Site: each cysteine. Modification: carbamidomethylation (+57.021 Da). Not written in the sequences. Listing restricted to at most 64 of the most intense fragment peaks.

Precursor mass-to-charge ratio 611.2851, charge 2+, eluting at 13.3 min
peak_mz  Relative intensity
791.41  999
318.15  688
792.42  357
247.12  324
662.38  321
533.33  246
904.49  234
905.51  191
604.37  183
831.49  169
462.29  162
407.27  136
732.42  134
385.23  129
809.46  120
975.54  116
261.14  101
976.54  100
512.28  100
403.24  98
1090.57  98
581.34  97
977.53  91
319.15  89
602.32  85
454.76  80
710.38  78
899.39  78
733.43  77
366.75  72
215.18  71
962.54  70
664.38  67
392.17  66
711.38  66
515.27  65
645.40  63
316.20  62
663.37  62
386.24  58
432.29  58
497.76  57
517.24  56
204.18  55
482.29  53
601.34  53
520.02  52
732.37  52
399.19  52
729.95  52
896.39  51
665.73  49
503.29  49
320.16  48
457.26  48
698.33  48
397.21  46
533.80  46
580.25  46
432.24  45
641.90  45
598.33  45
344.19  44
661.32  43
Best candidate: MDAIEEASLDK
Est. probability: 0.99
Alternative assignments: nothing close
PTMs: none
Elemental formula: C50H84N12O21S
Calculated monoisotopic mass: 1220.5595 Da
Intensity explained: 53%
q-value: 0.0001
Observed mass: 1220.556 Da
Order not fixed by the main ion series: S8-K11
Peak labels: y4 = 462.29, y5 = 533.33, y6 = 662.38, y7 = 791.41, y8 = 904.49, y9 = 975.54, y10 = 1090.57, b2 = 247.12, b3 = 318.15, y5-H2O = 515.27, y6-NH3 = 645.40, a4 = 403.24, a6 = 661.32, a7 = 732.37, precursor-H2O(2+) = 602.32, y6 13C = 663.37, y7 13C = 792.42

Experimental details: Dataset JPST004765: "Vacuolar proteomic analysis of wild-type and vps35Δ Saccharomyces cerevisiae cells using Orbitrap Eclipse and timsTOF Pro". Species: Saccharomyces cerevisiae. Sample conditions: strain: BY4741; material: isolated vacuoles; genotype: vps35 deletion; time: stationary phase. Digestion: trypsin. Fragment tolerance: 0.5 m/z.